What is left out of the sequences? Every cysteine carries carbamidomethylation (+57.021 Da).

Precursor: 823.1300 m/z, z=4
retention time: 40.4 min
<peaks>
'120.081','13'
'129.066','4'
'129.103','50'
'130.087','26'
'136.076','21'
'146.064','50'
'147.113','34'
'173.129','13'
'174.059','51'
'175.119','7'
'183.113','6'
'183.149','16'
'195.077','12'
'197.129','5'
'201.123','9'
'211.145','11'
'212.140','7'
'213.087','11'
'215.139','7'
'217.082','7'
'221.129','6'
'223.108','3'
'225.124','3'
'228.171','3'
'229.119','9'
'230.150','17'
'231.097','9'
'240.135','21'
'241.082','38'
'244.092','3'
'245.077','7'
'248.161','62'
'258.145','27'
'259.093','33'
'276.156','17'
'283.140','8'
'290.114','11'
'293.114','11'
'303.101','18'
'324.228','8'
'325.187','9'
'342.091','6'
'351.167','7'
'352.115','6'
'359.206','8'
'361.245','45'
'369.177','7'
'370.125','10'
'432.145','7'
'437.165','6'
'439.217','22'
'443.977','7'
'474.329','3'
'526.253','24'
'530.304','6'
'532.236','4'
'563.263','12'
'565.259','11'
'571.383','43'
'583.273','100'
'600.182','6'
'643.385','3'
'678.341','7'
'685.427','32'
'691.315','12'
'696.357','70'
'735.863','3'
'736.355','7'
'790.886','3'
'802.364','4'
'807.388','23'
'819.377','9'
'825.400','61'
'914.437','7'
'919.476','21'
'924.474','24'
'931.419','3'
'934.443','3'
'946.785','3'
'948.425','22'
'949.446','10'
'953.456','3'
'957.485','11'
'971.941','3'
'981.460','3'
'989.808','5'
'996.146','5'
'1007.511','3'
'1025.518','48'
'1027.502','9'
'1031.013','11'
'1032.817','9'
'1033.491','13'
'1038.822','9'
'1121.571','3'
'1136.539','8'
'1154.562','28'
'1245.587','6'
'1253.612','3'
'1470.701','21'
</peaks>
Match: [Acetyl]-CQAQLLVYENEDDQKCVETVELGSYEK
Estimated confidence: 0.90
Molecular formula: C139H217N35O53S2; Calculated mass: 3288.4802 Da; From protein: Pleckstrin homology domain-containing family O member 2 (PLEKHO2, Q8TD55); Position in protein: 44-70; Neutral mass: 3288.491 Da; Order not fixed by the main ion series: C1-V17
Annotation: 147.113 y1; 276.156 y2; 439.217 y3; 526.253 y4; 583.273 y5; 696.357 y6; 825.400 y7; 924.474 y8; 1025.518 y9; 1154.562 y10; 129.103 y1-H2O; 130.087 y1-NH3; 258.145 y2-H2O; 565.259 y5-H2O; 678.341 y6-H2O; 807.388 y7-H2O; 1007.511 y9-H2O; 1136.539 y10-H2O; 437.165 internal GSYE; 136.076 Imm-Y

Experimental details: Sample organism: Homo sapiens. Fragmentation: HCD.